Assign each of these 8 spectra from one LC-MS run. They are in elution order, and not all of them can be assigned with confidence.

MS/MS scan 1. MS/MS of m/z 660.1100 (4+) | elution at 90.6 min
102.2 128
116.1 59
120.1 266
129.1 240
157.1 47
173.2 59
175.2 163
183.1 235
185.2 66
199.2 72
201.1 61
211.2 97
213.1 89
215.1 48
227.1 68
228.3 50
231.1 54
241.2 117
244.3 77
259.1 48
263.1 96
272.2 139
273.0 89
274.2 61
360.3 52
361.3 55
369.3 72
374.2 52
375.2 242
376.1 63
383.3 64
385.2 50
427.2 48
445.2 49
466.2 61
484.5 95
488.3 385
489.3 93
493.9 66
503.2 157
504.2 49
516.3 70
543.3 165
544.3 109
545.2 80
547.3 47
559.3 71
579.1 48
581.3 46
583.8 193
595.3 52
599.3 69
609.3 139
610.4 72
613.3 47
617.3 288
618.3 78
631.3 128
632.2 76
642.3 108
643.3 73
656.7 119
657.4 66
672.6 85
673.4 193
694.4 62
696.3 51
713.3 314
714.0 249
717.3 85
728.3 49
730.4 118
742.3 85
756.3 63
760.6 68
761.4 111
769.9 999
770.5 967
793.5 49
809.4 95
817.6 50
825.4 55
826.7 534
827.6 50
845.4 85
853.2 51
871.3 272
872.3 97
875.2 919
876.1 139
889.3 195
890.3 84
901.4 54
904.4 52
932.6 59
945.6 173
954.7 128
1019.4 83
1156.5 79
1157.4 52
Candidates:
#1 EEKPE[+14.0157]FDPILLRPVDDLELTVR [tentative, 60%]
#2 EEKPEFD[+14.0157]PILLRPVDDLELTVR [speculative, 10%]
#3 E[+14.0157]EKPEFDPILLRPVDDLELTVR [speculative, 5%]
#4 EE[+14.0157]KPEFDPILLRPVDDLELTVR [speculative, 5%]
#5 other [speculative, 20%]
Marked peaks (first sequence): 769.9 -> y13^2, 875.2 -> y15^2, 826.7 -> y14^2, 488.3 -> y4, 713.3 -> y12^2, 617.3 -> y5, 871.3 -> b7-H2O, 120.1 -> imm F, 375.2 -> y3, 889.3 -> b7, 583.8 -> y15^3, 945.6 -> b16-H2O^2, 175.2 -> y1, 609.3 -> b5-H2O, 954.7 -> b16^2, 730.4 -> y6, 489.3 -> y4 13C, 845.4 -> y7, 890.3 -> b7 13C, 618.3 -> y5 13C, 610.4 -> b5-H2O 13C, 756.3 -> b6-H2O, 376.1 -> y3 13C, 466.2 -> b4-H2O, 932.6 -> y16^2, 231.1 -> a2, 445.2 -> b7^2, 259.1 -> b2, 157.1 -> y1-H2O

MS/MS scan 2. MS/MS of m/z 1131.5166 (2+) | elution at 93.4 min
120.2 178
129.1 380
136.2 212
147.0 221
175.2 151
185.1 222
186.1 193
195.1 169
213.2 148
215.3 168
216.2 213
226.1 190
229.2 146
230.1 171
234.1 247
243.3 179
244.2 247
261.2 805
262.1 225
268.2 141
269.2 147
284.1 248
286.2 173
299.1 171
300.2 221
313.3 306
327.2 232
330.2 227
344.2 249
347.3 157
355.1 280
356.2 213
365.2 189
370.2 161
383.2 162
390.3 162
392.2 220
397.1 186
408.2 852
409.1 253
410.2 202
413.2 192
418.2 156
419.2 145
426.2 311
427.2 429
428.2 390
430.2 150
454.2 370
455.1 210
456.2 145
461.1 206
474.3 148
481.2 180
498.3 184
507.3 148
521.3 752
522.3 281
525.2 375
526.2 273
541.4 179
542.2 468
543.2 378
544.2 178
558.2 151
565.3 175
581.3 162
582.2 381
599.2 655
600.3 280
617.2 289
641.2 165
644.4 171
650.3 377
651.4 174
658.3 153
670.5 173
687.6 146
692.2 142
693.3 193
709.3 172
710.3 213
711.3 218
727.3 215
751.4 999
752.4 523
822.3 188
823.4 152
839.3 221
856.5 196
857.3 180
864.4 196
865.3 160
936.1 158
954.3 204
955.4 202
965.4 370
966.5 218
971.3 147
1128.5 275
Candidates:
#1 ET[-18.0106]TNNGQEDYYTITELFNK [tentative, 55%]
#2 E[-18.0106]TTNNGQEDYYTITELFNK [speculative, 20%]
#3 ETT[-18.0106]NNGQEDYYTITELFNK [speculative, 10%]
Source protein: Uncharacterized protein (SPN3US_0022, G5DEB5)
Protein positions: 123-141
Marked peaks (first sequence): 751.4 -> y6, 408.2 -> y3, 261.2 -> y2, 521.3 -> y4, 599.2 -> b6, 752.4 -> y6 13C, 542.2 -> b5, 582.2 -> b6-NH3, 129.1 -> y1-H2O, 650.3 -> y5, 525.2 -> b5-NH3, 965.4 -> y8, 522.3 -> y4 13C, 600.3 -> b6 13C, 1128.5 -> y9, 409.1 -> y3 13C, 185.1 -> a2, 839.3 -> b8-NH3, 147.0 -> y1, 966.5 -> y8 13C, 727.3 -> b7, 710.3 -> b7-NH3, 136.2 -> imm Y, 954.3 -> b9-NH3, 864.4 -> y7, 856.5 -> b8, 120.2 -> imm F, 651.4 -> y5 13C, 286.2 -> a3, 709.3 -> b7-H2O, 195.1 -> b2-H2O, 581.3 -> b6-H2O, 390.3 -> y3-H2O, 213.2 -> b2, 971.3 -> b9

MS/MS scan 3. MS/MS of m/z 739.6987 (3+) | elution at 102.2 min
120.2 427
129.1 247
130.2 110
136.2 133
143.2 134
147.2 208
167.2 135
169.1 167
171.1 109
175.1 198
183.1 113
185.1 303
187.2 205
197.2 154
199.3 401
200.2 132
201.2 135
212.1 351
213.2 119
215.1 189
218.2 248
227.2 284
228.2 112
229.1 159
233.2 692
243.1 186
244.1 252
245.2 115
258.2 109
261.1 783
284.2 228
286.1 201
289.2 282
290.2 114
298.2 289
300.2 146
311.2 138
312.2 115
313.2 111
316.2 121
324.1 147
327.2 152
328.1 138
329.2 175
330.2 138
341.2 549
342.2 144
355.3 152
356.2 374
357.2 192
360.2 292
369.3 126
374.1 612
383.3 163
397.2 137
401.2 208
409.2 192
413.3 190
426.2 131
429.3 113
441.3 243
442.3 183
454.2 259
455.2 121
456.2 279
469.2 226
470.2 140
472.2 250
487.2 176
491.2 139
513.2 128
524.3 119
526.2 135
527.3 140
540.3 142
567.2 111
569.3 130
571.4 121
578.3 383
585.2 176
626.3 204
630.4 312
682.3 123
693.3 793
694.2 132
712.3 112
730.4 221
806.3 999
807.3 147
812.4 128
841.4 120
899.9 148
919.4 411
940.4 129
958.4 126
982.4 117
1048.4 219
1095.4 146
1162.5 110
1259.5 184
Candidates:
#1 EMLIADGIDPNELLN[+0.9840]SMAAAK [firm, 99%]
Modified residues: deamidation on N15
Calculated monoisotopic mass: 2216.0705 Da
Share of listed intensity explained: 40%
Marked peaks: 806.3 -> y8, 693.3 -> y7, 261.1 -> b2, 233.2 -> a2, 374.1 -> b3, 919.4 -> y9, 578.3 -> y6, 356.2 -> b3-H2O, 630.4 -> y12^2, 360.2 -> y4, 289.2 -> y3, 218.2 -> y2, 469.2 -> b4-H2O, 730.4 -> b7, 1048.4 -> y10, 147.2 -> y1, 1259.5 -> y12, 585.2 -> b11^2, 487.2 -> b4, 807.3 -> y8 13C, 540.3 -> b5-H2O, 491.2 -> y5, 694.2 -> y7 13C, 940.4 -> b9-H2O, 958.4 -> b9, 712.3 -> b7-H2O, 1162.5 -> y11

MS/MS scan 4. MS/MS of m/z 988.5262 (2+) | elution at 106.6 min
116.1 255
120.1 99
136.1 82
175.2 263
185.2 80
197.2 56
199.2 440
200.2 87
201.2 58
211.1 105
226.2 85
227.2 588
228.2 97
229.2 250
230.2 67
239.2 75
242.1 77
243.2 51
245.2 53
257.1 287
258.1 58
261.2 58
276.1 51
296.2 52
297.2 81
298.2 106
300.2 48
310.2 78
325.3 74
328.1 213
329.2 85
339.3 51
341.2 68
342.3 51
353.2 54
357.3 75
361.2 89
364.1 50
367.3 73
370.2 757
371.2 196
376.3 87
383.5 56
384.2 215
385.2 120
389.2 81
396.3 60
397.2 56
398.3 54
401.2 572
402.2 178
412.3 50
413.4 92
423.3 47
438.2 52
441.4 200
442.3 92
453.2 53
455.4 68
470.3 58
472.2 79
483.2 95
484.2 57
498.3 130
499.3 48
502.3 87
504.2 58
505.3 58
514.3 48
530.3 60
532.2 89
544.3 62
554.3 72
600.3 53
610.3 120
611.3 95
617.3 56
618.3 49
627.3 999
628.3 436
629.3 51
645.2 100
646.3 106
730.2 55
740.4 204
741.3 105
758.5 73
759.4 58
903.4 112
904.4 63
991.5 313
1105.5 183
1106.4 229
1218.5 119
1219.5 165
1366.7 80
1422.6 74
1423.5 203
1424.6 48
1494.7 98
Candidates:
#1 IIE[+14.0157]LAGFLDSYIPEPER [good, 90%]
Modified residues: methylation on E3
Calculated monoisotopic mass: 1975.0302 Da
Share of listed intensity explained: 48%
Marked peaks: 627.3 -> y5, 370.2 -> b3, 227.2 -> b2, 401.2 -> y3, 199.2 -> a2, 628.3 -> y5 13C, 175.2 -> y1, 384.2 -> y3-NH3, 740.4 -> y6 or b7-H2O, 371.2 -> b3 13C, 1105.5 -> y9, 402.2 -> y3 13C, 610.3 -> y5-NH3 or y10^2, 1218.5 -> y10, 903.4 -> y7, 120.1 -> imm F, 611.3 -> b6, 483.2 -> b4, 136.1 -> imm Y, 1422.6 -> y12, 758.5 -> b7, 554.3 -> b5, 455.4 -> a4, 904.4 -> y7 13C, 530.3 -> y4, 353.2 -> b3-NH3

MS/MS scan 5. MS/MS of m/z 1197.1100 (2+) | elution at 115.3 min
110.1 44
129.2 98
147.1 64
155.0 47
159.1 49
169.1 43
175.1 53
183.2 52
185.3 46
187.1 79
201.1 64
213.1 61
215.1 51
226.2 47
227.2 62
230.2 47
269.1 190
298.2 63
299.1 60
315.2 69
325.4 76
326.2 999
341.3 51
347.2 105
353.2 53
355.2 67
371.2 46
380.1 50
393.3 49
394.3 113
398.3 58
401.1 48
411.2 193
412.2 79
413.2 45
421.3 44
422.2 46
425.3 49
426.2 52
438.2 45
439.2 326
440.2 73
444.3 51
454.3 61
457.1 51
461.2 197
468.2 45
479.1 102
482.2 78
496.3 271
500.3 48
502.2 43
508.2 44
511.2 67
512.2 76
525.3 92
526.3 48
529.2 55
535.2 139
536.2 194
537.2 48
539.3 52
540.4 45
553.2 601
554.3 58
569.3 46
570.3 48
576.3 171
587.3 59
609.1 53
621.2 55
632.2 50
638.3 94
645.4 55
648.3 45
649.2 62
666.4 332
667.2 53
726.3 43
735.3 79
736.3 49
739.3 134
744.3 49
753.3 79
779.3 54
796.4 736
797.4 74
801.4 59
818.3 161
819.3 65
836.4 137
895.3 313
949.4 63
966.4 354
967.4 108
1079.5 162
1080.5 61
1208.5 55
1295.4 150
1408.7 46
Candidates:
#1 [+26.0157]-AGNGLGGLSTMLSEIAVGYDNSLK [good, 85%]
#2 other [speculative, 15%]
Modified residues: an acetaldehyde adduct on the N-terminus
Calculated monoisotopic mass: 2392.1944 Da
Share of listed intensity explained: 67%
Source protein: Uncharacterized protein (SPN3US_0022, G5DEB5)
Protein positions: 391-414
Marked peaks: 326.2 -> b4, 796.4 -> y7, 553.2 -> b7, 966.4 -> y9, 666.4 -> b8, 439.2 -> b5, 895.3 -> y8, 496.3 -> b6, 461.2 -> y4, 536.2 -> b7-NH3, 411.2 -> a5, 269.1 -> b3, 576.3 -> y5, 1079.5 -> y10, 1295.4 -> y12, 535.2 -> b7-H2O, 836.4 -> b10-H2O, 739.3 -> y6, 347.2 -> y3, 479.1 -> b6-NH3, 129.2 -> y1-H2O, 638.3 -> a8, 525.3 -> a7, 735.3 -> b9-H2O, 753.3 -> b9, 797.4 -> y7 13C, 440.2 -> b5 13C, 147.1 -> y1, 298.2 -> a4, 649.2 -> b8-NH3, 554.3 -> b7 13C, 1208.5 -> y11, 779.3 -> y7-NH3, 667.2 -> b8 13C, 444.3 -> y4-NH3, 537.2 -> b7-NH3 13C, 155.0 -> b2, 422.2 -> b5-NH3, 1408.7 -> y13, 468.2 -> a6, 421.3 -> b5-H2O

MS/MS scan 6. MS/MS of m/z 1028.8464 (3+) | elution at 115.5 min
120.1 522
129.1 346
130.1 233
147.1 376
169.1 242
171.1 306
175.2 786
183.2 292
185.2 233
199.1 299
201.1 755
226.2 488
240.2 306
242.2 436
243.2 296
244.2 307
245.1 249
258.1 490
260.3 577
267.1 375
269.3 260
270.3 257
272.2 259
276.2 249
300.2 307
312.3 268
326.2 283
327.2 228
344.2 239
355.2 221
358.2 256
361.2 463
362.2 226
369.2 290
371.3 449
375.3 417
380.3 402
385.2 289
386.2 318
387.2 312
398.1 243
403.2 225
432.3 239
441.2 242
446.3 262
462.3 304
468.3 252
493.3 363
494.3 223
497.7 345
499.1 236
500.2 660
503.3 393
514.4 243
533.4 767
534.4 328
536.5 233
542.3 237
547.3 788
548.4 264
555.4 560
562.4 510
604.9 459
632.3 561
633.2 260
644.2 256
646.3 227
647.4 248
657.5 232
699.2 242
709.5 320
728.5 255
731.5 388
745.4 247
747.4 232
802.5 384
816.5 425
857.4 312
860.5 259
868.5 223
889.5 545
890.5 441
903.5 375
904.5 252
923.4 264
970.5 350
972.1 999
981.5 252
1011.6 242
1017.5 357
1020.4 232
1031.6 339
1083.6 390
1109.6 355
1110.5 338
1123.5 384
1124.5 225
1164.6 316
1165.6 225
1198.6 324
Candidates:
#1 HEIISEAE[+14.0157]AEVAEIQEQFQSGLVTAGER [fair, 80%]
#2 other [speculative, 20%]
Marked peaks: 175.2 -> y1, 533.4 -> y5, 632.3 -> y6, 889.5 -> y9, 120.1 -> imm F, 562.4 -> b10^2, 361.2 -> y3, 380.3 -> b3, 802.5 -> y8, 1123.5 -> b10, 267.1 -> b2, 493.3 -> b4, 1017.5 -> y10, 534.4 -> y5 13C, 709.5 -> b6, 1164.6 -> y11, 462.3 -> b8^2, 923.4 -> b8, 633.2 -> y6 13C, 981.5 -> y18^2, 745.4 -> y7, 344.2 -> y3-NH3, 432.3 -> y4, 1124.5 -> b10 13C, 1165.6 -> y11 13C, 355.2 -> b6^2

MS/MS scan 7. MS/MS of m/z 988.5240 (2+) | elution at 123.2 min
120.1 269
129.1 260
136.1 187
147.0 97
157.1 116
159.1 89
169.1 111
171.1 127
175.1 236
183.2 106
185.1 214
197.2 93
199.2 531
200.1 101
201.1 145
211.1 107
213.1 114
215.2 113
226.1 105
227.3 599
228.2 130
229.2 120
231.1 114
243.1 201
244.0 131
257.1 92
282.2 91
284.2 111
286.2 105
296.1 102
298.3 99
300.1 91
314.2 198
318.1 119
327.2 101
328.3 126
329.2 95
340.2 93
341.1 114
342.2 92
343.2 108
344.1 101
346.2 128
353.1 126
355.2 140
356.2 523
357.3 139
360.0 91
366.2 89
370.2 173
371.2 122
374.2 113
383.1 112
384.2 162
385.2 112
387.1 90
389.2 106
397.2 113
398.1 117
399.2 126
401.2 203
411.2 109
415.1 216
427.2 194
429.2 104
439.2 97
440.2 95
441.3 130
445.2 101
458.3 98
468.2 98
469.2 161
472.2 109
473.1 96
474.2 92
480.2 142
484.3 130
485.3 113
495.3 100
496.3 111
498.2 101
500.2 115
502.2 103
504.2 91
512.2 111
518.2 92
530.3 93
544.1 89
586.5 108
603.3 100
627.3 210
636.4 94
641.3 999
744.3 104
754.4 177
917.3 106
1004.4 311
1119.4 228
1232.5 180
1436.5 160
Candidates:
#1 IIELAGFLDSYIPEPE[+14.0157]R [tentative, 50%]
#2 IIELAGFLDSYIPE[+14.0157]PER [speculative, 35%]
#3 other [speculative, 15%]
Marked peaks (first sequence): 641.3 -> y5, 227.3 -> b2, 199.2 -> a2, 356.2 -> b3, 1004.4 -> y8, 120.1 -> imm F, 175.1 -> y1, 1119.4 -> y9, 415.1 -> y3, 136.1 -> imm Y, 1232.5 -> y10, 754.4 -> y6, 469.2 -> b4, 1436.5 -> y12, 357.3 -> b3 13C, 441.3 -> a4, 328.3 -> a3, 318.1 -> y2, 398.1 -> y3-NH3, 157.1 -> y1-H2O, 397.2 -> y3-H2O, 512.2 -> a5, 917.3 -> y7, 744.3 -> b7, 300.1 -> y2-H2O, 544.1 -> y4

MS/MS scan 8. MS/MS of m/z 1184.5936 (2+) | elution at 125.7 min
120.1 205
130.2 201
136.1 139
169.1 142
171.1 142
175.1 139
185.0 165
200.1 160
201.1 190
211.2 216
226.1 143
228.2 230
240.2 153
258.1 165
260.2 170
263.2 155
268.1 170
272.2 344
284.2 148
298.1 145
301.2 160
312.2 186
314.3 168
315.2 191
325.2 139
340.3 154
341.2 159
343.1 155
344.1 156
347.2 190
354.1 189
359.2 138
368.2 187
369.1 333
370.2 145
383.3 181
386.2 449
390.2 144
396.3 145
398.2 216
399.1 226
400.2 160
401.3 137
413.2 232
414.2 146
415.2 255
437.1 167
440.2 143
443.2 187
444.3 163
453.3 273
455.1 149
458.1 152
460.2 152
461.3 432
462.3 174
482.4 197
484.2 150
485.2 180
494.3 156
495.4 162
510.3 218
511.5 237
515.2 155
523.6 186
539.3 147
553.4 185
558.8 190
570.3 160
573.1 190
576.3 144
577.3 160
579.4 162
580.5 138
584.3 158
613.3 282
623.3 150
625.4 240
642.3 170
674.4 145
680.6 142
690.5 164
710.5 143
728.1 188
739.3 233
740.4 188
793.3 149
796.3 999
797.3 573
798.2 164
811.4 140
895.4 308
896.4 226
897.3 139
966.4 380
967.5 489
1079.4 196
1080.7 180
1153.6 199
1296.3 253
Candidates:
#1 AGN[+0.9840]GLGGLSTMLSEIAVGYDNSLK [good, 95%]
Modified residues: deamidation on N3
Calculated monoisotopic mass: 2367.1628 Da
Share of listed intensity explained: 30%
Source protein: Uncharacterized protein (SPN3US_0022, G5DEB5)
Protein positions: 391-414
Marked peaks: 796.3 -> y7, 797.3 -> y7 13C, 386.2 -> a5, 461.3 -> y4, 966.4 -> y9, 895.4 -> y8, 613.3 -> a8, 453.3 -> b6-H2O, 739.3 -> y6, 896.4 -> y8 13C, 510.3 -> b7-H2O, 1079.4 -> y10, 347.2 -> y3, 443.2 -> a6 or y4-H2O, 462.3 -> y4 13C, 260.2 -> y2, 623.3 -> b8-H2O, 576.3 -> y5, 226.1 -> b3-H2O, 811.4 -> b10-H2O, 136.1 -> imm Y

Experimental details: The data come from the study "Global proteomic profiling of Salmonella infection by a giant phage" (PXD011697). Derived from Salmonella phage SPN3US. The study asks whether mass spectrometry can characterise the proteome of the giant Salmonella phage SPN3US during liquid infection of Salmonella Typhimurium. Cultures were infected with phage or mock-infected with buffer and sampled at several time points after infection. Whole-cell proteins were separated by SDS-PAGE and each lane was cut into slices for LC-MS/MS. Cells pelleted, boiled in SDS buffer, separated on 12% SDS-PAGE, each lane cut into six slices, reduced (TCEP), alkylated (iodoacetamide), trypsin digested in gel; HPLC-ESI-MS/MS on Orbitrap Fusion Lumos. Proteins were subjected to digestion with trypsin. Instrument | Orbitrap Fusion Lumos. Fragment tolerance: 0.5 m/z.